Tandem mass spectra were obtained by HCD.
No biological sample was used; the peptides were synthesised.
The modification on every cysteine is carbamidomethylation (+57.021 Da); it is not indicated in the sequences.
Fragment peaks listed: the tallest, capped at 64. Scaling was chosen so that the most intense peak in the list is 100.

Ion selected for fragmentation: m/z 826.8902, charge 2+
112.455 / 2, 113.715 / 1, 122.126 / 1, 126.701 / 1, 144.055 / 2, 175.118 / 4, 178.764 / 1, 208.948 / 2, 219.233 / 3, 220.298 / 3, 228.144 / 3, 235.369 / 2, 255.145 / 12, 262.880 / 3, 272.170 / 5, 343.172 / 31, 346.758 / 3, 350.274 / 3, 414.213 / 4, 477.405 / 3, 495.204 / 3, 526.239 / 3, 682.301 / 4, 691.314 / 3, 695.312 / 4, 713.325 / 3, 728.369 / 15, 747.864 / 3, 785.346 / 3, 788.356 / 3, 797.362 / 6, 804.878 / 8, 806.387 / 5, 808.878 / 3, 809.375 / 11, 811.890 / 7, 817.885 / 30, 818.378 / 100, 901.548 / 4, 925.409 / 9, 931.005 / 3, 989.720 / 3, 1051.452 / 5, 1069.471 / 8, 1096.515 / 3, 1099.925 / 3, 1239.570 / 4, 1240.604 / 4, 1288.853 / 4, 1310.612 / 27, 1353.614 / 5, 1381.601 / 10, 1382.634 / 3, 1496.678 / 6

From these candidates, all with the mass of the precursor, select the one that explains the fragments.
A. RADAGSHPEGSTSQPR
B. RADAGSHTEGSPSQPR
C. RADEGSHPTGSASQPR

(B)
Totals of matched b and y ions: 12 for A, 15 for B and 9 for C.

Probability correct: 99%
Fragment ions: 175.118 y1+ | 272.170 y2+ | 728.369 y7+ | 1239.570 y12+ | 1310.612 y13+ | 713.325 y14++ | 1496.678 y15+ | 228.144 b2+ | 343.172 b3+ | 414.213 b4+ | 695.312 b7+ | 925.409 b9+ | 1069.471 b11+ | 1381.601 b14+ | 691.314 b14++ | 255.145 y2-NH3+ | 1051.452 b11-H2O+ | 526.239 b11-H2O++ | 682.301 b14-H2O++ | 1353.614 a14+ | 817.885 p-H2O++ | 818.378 p-NH3++